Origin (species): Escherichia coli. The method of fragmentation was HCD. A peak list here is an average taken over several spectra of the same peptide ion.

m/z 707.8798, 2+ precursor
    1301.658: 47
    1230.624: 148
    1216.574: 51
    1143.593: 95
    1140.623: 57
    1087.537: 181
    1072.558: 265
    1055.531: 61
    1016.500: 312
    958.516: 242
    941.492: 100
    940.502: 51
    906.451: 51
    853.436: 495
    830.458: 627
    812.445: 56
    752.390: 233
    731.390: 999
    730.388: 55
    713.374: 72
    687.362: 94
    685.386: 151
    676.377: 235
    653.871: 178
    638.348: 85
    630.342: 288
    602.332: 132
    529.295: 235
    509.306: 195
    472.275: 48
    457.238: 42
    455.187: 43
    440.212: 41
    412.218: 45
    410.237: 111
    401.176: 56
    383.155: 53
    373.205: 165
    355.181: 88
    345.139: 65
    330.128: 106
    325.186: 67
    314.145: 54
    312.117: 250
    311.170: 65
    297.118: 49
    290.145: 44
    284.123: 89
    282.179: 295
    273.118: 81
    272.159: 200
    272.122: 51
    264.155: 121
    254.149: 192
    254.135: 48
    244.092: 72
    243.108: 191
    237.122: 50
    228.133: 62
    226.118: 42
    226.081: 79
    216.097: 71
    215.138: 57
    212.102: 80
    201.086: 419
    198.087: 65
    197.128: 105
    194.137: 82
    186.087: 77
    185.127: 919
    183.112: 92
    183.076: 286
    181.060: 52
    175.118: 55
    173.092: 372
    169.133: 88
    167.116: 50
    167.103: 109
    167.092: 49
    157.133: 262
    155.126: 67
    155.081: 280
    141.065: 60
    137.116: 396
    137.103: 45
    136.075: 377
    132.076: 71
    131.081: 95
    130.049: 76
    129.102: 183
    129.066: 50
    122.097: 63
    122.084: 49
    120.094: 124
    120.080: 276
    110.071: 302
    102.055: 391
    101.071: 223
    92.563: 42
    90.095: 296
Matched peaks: 373.21 is y3 | 472.28 is y4 | 529.30 is y5 | 630.34 is y6 | 731.39 is y7 | 830.46 is y8 | 958.52 is y9 | 1072.56 is y10 | 1301.66 is y13 | 185.13 is b2 | 272.16 is b3 | 457.24 is b5 | 1143.59 is b12 | 1230.62 is b13 | 713.37 is y7-H2O | 812.45 is y8-H2O | 940.50 is y9-H2O | 941.49 is y9-NH3 | 1055.53 is y10-NH3 | 167.12 is b2-H2O | 254.15 is b3-H2O | 325.19 is b4-H2O | 440.21 is b5-NH3 | 157.13 is a2 | 273.12 is internal-SAN | 314.15 is internal-ANQ | 401.18 is internal-SANQ | 101.07 is imm Q
Call: IASANQVTTGVTSR[+10.0083] (0.99)
Modifications: a heavy SILAC label on R14 | Formula: C51[13C]6H101N15[15N]4O22 | Backbone bonds with an ion: 13 of 13 | Protein: LPS-assembly protein LptD (lptD, P31554) | Residues: 552-565 | Stretches of unproven order: none